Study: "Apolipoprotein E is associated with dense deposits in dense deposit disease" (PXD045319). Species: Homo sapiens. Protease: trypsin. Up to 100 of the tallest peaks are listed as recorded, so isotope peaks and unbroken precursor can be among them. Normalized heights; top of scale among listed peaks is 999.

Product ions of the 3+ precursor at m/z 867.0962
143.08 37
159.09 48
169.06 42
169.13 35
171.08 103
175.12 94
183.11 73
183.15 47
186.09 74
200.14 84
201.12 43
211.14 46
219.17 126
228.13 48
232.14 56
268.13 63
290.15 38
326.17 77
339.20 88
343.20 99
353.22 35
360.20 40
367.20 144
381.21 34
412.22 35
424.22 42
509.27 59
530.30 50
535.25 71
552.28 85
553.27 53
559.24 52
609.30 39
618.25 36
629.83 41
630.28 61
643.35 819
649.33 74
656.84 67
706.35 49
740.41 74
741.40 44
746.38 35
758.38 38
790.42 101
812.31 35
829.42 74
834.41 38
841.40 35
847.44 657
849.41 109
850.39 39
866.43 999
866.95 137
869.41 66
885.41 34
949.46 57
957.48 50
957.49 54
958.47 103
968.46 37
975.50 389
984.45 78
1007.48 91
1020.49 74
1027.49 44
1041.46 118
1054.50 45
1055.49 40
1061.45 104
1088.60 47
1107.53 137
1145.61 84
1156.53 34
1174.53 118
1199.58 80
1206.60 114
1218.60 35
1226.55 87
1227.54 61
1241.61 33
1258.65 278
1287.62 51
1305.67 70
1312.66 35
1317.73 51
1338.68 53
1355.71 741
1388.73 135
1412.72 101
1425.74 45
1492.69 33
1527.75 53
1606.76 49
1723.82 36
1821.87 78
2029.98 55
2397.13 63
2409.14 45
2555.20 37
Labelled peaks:
175.12  y1
290.15  y2
559.24  y5
630.28  y6
1061.45  y10
1174.53  y11
1287.62  y12
758.38  b6
829.42  b7
957.48  b8
1199.58  b10
1312.66  b11
656.84  b11^2
1425.74  b12
1156.53  y11-18
Ranking:
1. RFPEDLAQQNLIISNTEAPGDDR [probable, 90%]
Monoisotopic mass: 2598.2674 Da
Mass error: -0.2 ppm
Share of listed intensity explained: 10%
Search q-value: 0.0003
Source protein: Desmocollin-3 (DSC3, Q14574)
Protein positions: 722-744
Species: Homo sapiens